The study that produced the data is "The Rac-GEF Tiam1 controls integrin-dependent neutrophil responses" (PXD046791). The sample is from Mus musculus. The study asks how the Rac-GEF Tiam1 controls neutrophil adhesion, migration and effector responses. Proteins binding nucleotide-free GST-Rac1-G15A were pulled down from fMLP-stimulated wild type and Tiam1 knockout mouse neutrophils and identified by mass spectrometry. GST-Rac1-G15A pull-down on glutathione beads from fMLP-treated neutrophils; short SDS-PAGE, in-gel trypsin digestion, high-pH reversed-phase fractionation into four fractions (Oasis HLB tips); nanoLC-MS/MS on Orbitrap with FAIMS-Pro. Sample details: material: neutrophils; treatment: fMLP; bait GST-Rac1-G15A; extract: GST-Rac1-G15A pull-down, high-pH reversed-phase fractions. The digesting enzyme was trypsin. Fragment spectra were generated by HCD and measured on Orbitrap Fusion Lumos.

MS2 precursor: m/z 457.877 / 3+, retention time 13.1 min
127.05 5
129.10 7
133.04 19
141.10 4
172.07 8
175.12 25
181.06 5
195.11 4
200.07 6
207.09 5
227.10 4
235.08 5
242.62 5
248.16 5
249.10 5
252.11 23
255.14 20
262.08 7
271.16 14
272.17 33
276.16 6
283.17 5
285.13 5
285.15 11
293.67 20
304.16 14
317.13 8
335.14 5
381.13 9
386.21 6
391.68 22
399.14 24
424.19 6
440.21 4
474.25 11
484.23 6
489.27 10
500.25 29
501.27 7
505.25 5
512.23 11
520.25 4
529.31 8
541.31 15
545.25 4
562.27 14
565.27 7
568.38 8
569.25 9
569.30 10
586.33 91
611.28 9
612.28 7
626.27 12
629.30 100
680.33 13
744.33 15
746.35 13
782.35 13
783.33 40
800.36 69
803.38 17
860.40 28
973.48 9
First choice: HNM(ox)LGGC(cam)PK(cam)ER (high)
Bonds covered: 9 of 10; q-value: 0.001; Species: Schistosoma japonicum; Measured neutral mass: 1370.609 Da
Annotated peaks: immonium C(cam) = 133.04 | y1+ = 175.12 | b3++ = 200.07 | b2-NH3+ = 235.08 | b2+ = 252.11 | b5++ = 285.13 | y4-NH3++ = 285.15 | y4++ = 293.67 | y2+ = 304.16 | b3-CH4SO+ = 335.14 | b3-H2O+ = 381.13 | b3+ = 399.14 | a4+ = 484.23 | y3+ = 489.27 | b5-CH4SO+ = 505.25 | b4+ = 512.23 | b6-CH4SO+ = 562.27 | b5+ = 569.25 | y4-NH3+ = 569.30 | y4+ = 586.33 | b6+ = 626.27 | y5+ = 746.35 | y6+ = 803.38 | y7+ = 860.40 | y8+ = 973.48